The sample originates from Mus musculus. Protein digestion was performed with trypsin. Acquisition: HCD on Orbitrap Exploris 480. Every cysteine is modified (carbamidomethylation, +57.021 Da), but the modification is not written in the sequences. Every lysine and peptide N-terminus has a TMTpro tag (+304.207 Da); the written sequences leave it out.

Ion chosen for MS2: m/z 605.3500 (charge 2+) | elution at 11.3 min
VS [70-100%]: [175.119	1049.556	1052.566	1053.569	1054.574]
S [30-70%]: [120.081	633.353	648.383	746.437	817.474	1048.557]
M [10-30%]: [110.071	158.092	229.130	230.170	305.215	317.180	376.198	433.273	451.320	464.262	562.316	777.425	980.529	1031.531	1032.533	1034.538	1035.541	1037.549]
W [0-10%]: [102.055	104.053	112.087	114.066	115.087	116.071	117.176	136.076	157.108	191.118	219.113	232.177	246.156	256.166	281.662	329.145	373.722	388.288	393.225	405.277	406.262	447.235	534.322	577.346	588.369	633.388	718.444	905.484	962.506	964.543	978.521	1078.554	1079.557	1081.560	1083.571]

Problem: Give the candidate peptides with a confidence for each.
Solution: {"QEALAFAR": "99%"}

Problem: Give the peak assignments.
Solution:
y1: 175.12
y2: 246.16
y3: 393.23
y4: 464.26
y5: 577.35
y6: 648.38
y7: 777.43
b1: 433.27
b2: 562.32
b3: 633.35
b4: 746.44
b5: 817.47
b6: 964.54
y1-H2O: 157.11
y1-NH3: 158.09
y2-NH3: 229.13
y3-NH3: 376.20
y4-NH3: 447.24
a1: 405.28
a2: 534.32
a4: 718.44
internal-ALA: 256.17
immonium E: 102.06
immonium R-NH3: 112.09
immonium F: 120.08
whole tag: 305.22

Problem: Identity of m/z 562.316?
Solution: For m/z 562.316, the assignment is b2: the first 2 residues (QE), charge 1+.

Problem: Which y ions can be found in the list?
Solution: y1, y2, y3, y4, y5, y6 and y7.

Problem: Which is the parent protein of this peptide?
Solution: Inactive glycosyltransferase 25 family member 3 (Cercam, A3KGW5), residues 124 to 131.